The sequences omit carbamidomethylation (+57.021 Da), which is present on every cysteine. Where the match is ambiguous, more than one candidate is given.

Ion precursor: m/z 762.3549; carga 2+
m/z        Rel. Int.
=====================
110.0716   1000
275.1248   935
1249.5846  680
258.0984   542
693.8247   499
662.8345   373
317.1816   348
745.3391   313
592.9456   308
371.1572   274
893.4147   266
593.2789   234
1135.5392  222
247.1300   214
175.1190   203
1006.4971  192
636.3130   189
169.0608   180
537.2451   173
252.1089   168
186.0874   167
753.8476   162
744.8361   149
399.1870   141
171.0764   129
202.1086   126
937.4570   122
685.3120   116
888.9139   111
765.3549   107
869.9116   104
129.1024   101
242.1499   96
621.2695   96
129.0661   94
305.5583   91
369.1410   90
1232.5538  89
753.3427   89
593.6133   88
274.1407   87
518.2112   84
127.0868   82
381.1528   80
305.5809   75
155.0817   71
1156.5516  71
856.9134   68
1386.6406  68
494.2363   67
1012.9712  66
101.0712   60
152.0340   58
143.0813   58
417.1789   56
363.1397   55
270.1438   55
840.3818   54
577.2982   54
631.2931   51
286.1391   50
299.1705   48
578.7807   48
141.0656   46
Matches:
1. HHNEIQEVGSSMR (confidence 0.99)
PTMs: none
Formula: C61H98N22O22S
Monoisotopic mass: 1522.6947 Da
Matched intensity: 56%
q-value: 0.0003
Source protein: Fibromodulin (Fmod, P50608)
Residues: 208-220
Measured neutral mass: 1522.695 Da
Cleavage: one end was not made by the enzyme
Labelled peaks: 110.0716 (Imm-H) | 275.1248 (b2+) | 1249.5846 (y11+) | 693.8247 (y12++) | 371.1572 (b3-H2O+) | 893.4147 (y8+) | 1135.5392 (y10+) | 247.1300 (a2+) | 175.1190 (y1+) | 1006.4971 (y9+) | 636.3130 (y6+) | 537.2451 (y5+) | 252.1089 (HN internal) | 753.8476 (precursor-NH3++) | 685.3120 (y12-NH3++) | 765.3549 (y7+) | 242.1499 (IQ internal) | 1232.5538 (y11-NH3+) | 753.3427 (precursor-H2O++) | 518.2112 (b4+) | 381.1528 (HNE internal) | 1386.6406 (y12+) | 494.2363 (b8++) | 101.0712 (Imm-Q) | 363.1397 (HNE-H2O internal) | 631.2931 (b5+) | 286.1391 (EVG internal)

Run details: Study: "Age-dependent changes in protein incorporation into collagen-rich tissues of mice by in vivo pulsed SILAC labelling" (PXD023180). The sample comes from Mus musculus. Enzymatic digestion was performed using trypsin. Peptide fragmentation: HCD.